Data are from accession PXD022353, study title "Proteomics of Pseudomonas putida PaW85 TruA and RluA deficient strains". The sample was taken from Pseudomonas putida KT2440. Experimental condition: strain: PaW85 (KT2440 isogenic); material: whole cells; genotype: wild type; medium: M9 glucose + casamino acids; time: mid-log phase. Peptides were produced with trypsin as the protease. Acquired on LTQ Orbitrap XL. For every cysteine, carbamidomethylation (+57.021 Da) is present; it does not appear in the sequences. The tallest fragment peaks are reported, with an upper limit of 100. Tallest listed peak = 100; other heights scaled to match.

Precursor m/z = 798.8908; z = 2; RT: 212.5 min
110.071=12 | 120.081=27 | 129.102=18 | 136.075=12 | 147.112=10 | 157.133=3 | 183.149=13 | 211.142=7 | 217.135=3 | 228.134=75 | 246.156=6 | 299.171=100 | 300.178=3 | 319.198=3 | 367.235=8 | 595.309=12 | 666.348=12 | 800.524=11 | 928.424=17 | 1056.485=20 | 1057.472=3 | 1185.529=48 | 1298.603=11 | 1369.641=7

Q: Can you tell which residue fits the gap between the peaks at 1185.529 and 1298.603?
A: Difference 113.074, in line with leucine or isoleucine (L/I) (residue mass 113.084).

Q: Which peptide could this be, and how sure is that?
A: LNAIEQMMAFETAK (high)

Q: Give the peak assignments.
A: 299.171 (b3), 228.134 (b2), 1185.529 (y10), 120.081 (immonium F), 1056.485 (y9), 129.102 (y1-H2O), 928.424 (y8), 666.348 (y6), 595.309 (y5), 1298.603 (y11), 147.112 (y1), 1369.641 (y12), 319.198 (y3)

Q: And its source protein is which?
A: Fatty acid oxidation complex subunit alpha (fadB, Q88L02), residues 225 to 238.